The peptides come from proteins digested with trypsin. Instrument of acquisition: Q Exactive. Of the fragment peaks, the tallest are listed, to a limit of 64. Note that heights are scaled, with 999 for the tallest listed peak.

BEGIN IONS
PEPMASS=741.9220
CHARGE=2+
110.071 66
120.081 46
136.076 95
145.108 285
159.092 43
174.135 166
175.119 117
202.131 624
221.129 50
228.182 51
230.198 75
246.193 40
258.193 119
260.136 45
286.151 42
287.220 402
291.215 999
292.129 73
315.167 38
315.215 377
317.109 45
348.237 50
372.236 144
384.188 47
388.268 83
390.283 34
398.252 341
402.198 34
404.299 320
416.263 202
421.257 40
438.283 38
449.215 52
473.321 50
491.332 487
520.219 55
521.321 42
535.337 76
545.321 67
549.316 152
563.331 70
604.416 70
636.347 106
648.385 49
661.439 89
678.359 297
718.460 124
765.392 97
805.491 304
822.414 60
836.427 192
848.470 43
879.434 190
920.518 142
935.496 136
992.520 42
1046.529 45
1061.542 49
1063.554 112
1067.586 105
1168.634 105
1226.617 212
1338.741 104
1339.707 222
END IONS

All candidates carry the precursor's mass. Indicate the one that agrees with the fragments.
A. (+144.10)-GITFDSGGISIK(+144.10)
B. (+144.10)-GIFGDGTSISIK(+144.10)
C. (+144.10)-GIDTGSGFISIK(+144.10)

A - (+144.10)-GITFDSGGISIK(+144.10).

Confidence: confident, 99%
Assignments: y1 (291.22); y2 (404.30); y3 (491.33); y4 (604.42); y5 (661.44); y6 (718.46); y7 (805.49); y8 (920.52); y9 (1067.59); y10 (1168.63); b1 (202.13); b2 (315.22); b3 (416.26); b4 (563.33); b5 (678.36); b6 (765.39); b7 (822.41); b8 (879.43); b9 (992.52); y3-H2O (473.32); b3-H2O (398.25); b4-H2O (545.32); b10-H2O (1061.54); a1 (174.14); a2 (287.22); a3 (388.27); a4 (535.34); int SGGI (315.17); int DSGG (317.11); imm F (120.08); whole tag (145.11)